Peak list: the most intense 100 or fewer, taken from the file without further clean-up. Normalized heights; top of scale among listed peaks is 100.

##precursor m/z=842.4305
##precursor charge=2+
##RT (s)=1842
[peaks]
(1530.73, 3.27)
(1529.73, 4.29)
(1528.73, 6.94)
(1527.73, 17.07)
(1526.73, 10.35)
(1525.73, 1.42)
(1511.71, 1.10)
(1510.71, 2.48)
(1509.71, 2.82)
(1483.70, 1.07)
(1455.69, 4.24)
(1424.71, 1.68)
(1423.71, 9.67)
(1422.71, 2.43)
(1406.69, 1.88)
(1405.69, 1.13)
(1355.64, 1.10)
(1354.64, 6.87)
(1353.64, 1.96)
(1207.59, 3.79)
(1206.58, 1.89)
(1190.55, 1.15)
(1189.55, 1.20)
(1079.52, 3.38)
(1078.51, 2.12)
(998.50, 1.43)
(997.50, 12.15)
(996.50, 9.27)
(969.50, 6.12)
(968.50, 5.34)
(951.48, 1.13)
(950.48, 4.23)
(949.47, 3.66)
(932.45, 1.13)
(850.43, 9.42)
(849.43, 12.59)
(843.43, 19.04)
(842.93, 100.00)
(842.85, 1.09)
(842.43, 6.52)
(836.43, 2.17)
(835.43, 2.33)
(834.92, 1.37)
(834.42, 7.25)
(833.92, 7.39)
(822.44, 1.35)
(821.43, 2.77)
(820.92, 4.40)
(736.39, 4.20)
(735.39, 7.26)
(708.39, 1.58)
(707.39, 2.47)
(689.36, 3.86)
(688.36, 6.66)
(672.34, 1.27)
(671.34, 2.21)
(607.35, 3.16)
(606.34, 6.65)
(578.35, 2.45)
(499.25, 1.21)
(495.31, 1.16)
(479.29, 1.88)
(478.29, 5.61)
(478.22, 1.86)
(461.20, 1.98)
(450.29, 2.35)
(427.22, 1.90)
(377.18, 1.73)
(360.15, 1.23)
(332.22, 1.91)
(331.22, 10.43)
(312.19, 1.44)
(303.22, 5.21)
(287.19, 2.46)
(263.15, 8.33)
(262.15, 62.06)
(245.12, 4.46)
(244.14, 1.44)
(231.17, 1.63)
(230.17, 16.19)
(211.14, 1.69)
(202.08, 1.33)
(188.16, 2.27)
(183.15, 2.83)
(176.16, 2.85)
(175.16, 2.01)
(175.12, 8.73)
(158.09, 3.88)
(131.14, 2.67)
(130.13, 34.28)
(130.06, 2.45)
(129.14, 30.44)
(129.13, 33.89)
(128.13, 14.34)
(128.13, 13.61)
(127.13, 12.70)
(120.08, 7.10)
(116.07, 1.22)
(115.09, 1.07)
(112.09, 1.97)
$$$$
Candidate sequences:
1. (+229.16)-TFQENFPITDSR	99%
Formula: C72[13C]4H115N18[15N]O24; Intensity explained: 65%; Bond coverage: 10 of 11; Precursor neutral mass: 1682.846 Da; Order not fixed by the main ion series: P7-I8
Ion assignments:
m/z 112.09: imm R-NH3
m/z 120.08: imm F
m/z 127.13: reporter ion
m/z 128.13: reporter ion
m/z 128.13: reporter ion
m/z 129.13: reporter ion
m/z 129.14: reporter ion
m/z 130.13: reporter ion
m/z 131.14: reporter ion
m/z 158.09: y1-NH3
m/z 175.12: y1
m/z 183.15: internal PI-CO
m/z 211.14: internal PI
m/z 230.17: intact tag
m/z 231.17: intact tag 13C
m/z 244.14: y2-H2O
m/z 245.12: y2-NH3
m/z 262.15: y2
m/z 263.15: y2 13C
m/z 303.22: a1
m/z 312.19: internal PIT
m/z 331.22: b1
m/z 332.22: b1 13C
m/z 360.15: y3-NH3
m/z 377.18: y3
m/z 427.22: internal PITD
m/z 450.29: a2
m/z 461.20: y4-NH3
m/z 478.22: y4
m/z 478.29: b2
m/z 479.29: b2 13C
m/z 578.35: a3
m/z 606.34: b3
m/z 607.35: b3 13C
m/z 671.34: y6-NH3
m/z 672.34: y6-NH3 13C
m/z 688.36: y6
m/z 689.36: y6 13C
m/z 707.39: a4
m/z 708.39: a4 13C
m/z 735.39: b4
m/z 736.39: b4 13C
m/z 821.43: a5
m/z 822.44: a5 13C
m/z 833.92: p-NH3++
m/z 834.42: p-NH3++ 13C
m/z 834.92: p-NH3++ 13C2
m/z 835.43: p-NH3++ 13C3
m/z 842.43: p++
m/z 849.43: b5
m/z 850.43: b5 13C
m/z 932.45: y8-NH3
m/z 949.47: y8
m/z 950.48: y8 13C
m/z 951.48: y8 13C2
m/z 968.50: a6
m/z 969.50: a6 13C
m/z 996.50: b6
m/z 1078.51: y9
m/z 1189.55: y10-NH3
m/z 1190.55: y10-NH3 13C
m/z 1206.58: y10
m/z 1353.64: y11
m/z 1405.69: b10-NH3
m/z 1406.69: b10-NH3 13C
m/z 1422.71: b10

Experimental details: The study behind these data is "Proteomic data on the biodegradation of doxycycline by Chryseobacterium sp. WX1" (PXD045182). The biological source of the sample is Chryseobacterium sp. P567. Recorded for this sample: strain: WX1; material: cells; time: 24 h; medium: doxycycline degradation medium. Proteins were subjected to digestion with trypsin. Instrument used: Orbitrap Exploris 480. Fragmentation used: HCD.